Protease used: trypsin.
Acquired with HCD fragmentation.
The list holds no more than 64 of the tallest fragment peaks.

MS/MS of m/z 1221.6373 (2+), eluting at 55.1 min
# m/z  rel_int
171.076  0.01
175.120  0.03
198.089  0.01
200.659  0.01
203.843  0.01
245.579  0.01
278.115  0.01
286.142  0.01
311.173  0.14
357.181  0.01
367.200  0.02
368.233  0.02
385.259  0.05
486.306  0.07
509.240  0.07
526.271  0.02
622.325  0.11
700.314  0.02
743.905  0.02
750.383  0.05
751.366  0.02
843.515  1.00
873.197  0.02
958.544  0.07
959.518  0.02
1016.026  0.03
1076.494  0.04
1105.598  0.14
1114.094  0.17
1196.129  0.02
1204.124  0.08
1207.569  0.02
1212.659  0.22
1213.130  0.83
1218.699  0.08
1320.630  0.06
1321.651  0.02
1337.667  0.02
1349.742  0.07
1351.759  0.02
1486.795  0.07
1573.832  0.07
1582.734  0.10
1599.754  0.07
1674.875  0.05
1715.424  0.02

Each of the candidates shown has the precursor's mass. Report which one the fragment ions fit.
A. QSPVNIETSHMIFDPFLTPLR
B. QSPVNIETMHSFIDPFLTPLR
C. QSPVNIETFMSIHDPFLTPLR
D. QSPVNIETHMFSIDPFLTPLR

A, namely QSPVNIETSHMIFDPFLTPLR. Series b and y, matched ions: 17 for A, 12 for B, 11 for C and 11 for D.

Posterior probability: 99%
Labelled peaks: y1 at 175.120, b2-H2O at 198.089, int(PVN) at 311.173, int(NIE) at 357.181, y3-NH3 at 368.233, y3 at 385.259, y4 at 486.306, b5-NH3 at 509.240, b5 at 526.271, b6-NH3 at 622.325, y12^2 at 743.905, b7-H2O at 750.383, b7-NH3 at 751.366, y7 at 843.515, y8 at 958.544, y17^2 at 1016.026, b10-NH3 at 1076.494, y9 at 1105.598, y19^2 at 1114.094, b11-NH3 at 1207.569, precursor-NH3^2 at 1213.130, y10 at 1218.699, b12-NH3 at 1320.630, b12 at 1337.667, y11 at 1349.742, y12 at 1486.795, y13 at 1573.832, b14-NH3 at 1582.734, b14 at 1599.754, y14 at 1674.875